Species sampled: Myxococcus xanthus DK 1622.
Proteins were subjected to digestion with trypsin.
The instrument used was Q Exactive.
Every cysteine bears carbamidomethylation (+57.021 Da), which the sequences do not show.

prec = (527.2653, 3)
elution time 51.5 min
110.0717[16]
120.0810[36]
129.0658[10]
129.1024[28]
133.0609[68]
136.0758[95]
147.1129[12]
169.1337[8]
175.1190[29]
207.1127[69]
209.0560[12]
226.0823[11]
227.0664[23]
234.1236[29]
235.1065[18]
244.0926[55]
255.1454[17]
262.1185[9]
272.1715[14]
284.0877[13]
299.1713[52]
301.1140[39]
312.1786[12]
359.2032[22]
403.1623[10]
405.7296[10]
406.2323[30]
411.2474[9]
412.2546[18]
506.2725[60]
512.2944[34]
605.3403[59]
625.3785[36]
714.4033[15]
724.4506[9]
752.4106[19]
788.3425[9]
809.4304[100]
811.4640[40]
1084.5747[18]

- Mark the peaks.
  imm. H at 110.0717 | imm. F at 120.0810 | imm. Y at 136.0758 | y1 at 175.1190 | a2 at 207.1127 | b2 at 235.1065 | y2 at 312.1786 | y3 at 411.2474 | y4 at 512.2944 | y5 at 625.3785 | y6 at 724.4506 | y10 at 1084.5747

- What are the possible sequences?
  AYNFGSESVLTVHR, firm, 99%
Looks chimeric with: DQGFVFSPR (2+), giving b2 at 244.0926 | y2 at 272.1715 | b3 at 301.1140 | y3 at 359.2032 | y4 at 506.2725 | y5 at 605.3403 | y6 at 752.4106 | y7 at 809.4304